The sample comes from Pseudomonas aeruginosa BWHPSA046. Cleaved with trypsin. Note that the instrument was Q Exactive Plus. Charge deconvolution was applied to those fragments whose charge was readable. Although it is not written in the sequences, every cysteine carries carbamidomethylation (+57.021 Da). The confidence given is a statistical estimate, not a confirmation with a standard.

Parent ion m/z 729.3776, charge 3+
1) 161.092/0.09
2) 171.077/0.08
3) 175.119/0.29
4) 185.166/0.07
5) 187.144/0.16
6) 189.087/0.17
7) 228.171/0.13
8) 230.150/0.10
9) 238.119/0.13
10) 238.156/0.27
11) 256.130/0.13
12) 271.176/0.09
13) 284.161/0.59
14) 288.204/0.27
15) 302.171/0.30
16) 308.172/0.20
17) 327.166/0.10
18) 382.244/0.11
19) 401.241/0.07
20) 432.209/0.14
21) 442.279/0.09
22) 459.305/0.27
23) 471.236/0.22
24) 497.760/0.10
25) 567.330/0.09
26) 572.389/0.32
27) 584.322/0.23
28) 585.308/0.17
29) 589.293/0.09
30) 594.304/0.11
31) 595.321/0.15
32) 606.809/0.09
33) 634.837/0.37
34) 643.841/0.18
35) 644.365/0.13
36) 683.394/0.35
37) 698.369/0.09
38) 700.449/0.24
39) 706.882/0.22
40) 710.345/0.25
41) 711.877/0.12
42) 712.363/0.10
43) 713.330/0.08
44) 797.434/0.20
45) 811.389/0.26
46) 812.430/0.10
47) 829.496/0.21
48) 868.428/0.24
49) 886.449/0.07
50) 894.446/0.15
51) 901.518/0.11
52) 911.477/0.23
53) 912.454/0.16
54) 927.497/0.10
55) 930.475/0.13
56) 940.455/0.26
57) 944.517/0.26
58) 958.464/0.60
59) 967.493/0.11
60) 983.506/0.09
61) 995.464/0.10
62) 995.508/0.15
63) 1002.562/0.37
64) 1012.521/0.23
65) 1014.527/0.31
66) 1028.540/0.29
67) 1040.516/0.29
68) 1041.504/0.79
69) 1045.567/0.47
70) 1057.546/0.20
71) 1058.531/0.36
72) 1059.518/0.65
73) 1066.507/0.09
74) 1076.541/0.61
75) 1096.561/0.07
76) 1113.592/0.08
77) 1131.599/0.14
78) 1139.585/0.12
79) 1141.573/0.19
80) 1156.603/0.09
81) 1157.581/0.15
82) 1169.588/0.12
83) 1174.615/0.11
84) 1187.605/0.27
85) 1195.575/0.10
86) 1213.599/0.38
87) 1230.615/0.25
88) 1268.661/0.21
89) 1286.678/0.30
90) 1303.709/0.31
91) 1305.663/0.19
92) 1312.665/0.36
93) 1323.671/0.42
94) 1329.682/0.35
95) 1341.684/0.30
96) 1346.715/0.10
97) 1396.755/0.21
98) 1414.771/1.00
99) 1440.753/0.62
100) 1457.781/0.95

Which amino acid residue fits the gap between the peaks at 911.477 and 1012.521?
Measured gap 101.044 versus residue mass 101.048: a match to threonine (T).

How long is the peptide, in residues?
Residue count: 18.

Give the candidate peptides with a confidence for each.
GLHYLVNNTETDEQLK(+43.01)IR
Certainty: 90%

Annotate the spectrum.
175.119  y1
271.176  y2-NH3
288.204  y2
308.172  b3
442.279  y3-NH3
459.305  y3
471.236  b4
497.760  b9-H2O++
572.389  y4
584.322  b5
683.394  b6
700.449  y5
797.434  b7
829.496  y6
894.446  b8-NH3
911.477  b8
927.497  y7-NH3
944.517  y7
995.508  b9-NH3
1012.521  b9
1028.540  y8-NH3
1045.567  y8
1141.573  b10
1156.603  y9-H2O
1157.581  y9-NH3
1174.615  y9

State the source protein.
Type VI secretion system sheath protein TssC1 (tssC1, Q9I748), residues 100 to 117.